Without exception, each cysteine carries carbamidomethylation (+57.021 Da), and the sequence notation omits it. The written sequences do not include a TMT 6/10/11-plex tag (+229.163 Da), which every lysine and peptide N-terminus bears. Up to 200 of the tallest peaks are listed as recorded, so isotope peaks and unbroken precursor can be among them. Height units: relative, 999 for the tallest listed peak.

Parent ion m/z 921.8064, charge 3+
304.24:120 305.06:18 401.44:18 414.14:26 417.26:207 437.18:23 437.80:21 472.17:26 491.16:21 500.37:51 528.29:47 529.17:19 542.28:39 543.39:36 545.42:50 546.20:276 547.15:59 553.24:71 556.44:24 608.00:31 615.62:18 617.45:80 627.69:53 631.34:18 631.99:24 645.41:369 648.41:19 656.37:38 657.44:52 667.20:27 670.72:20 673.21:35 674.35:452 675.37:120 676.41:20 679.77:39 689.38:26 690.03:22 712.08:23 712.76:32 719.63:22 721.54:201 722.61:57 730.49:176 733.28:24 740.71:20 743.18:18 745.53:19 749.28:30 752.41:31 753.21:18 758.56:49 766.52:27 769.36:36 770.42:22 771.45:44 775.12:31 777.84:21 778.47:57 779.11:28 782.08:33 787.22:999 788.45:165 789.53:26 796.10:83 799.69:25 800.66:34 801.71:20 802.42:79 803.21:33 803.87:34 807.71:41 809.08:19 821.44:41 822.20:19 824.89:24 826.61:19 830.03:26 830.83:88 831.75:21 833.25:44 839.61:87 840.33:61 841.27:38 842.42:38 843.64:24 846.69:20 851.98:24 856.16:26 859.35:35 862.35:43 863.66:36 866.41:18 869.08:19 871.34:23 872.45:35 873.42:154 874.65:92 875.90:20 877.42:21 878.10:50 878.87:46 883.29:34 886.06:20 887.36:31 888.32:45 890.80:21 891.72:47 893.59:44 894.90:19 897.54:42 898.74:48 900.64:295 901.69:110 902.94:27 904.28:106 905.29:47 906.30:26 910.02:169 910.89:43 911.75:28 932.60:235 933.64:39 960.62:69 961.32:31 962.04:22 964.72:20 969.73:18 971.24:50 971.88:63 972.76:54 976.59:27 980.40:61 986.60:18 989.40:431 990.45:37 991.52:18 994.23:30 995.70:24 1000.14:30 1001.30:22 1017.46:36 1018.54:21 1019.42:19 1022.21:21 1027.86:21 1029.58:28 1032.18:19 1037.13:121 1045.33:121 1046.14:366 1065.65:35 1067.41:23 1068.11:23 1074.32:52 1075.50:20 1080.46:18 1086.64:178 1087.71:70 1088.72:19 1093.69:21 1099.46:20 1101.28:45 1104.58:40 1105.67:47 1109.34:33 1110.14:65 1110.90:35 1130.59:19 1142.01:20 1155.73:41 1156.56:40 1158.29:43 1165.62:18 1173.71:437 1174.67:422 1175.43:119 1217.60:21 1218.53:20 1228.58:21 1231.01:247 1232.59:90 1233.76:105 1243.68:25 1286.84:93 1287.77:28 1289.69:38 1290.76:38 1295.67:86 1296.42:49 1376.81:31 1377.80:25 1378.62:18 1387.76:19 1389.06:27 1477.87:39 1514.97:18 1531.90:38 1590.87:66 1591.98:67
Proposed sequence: LAQMEASGSQGSTISDALLQEIER - 0.99
Calculated mass: 2762.3959 Da | Mass error: +0.5 ppm | Explained intensity: 50% | Cleavages seen: 19 of 23 | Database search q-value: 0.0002 | Protein: Kinesin-like protein (PAPYR_5627, A0ABQ8UHD6) | Residues: 407-430
Interpreted peaks:
* 304.24 = y2
* 417.26 = y3
* 542.28 = b3
* 546.20 = y4
* 547.15 = y4 isotope
* 645.41 = b11^2+ or a4
* 674.35 = y5
* 675.37 = y5 isotope
* 730.49 = b13-H2O^2+
* 787.22 = y6 or b14-H2O^2+
* 796.10 = b14^2+
* 802.42 = b5
* 830.83 = y15^2+ or b15-H2O^2+
* 839.61 = b15^2+
* 873.42 = b6
* 900.64 = y7
* 901.69 = y7 isotope
* 932.60 = b17^2+ or a7
* 960.62 = b7
* 989.40 = b18^2+
* 1017.46 = b8
* 1018.54 = b8 isotope
* 1046.14 = y20^2+
* 1086.64 = y9
* 1087.71 = y9 isotope
* 1104.58 = b9
* 1173.71 = y10
* 1231.01 = b22^2+
* 1232.59 = b10
* 1286.84 = y11
* 1287.77 = y11 isotope
* 1289.69 = b11
* 1290.76 = b11 isotope
* 1376.81 = b12
* 1377.80 = b12 isotope
* 1477.87 = b13
* 1531.90 = y14
* 1590.87 = b14
* 1591.98 = b14 isotope

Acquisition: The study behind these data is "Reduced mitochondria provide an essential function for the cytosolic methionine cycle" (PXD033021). Source organism: Paratrimastix pyriformis. Recorded for this sample: material: cells; tmt channels: differential centrifugation subcellular fractions (LOPIT). Protein cleavage by trypsin. Spectra were recorded on Orbitrap Fusion using CID fragmentation. The fragment scans are low resolution (about ±0.5 m/z).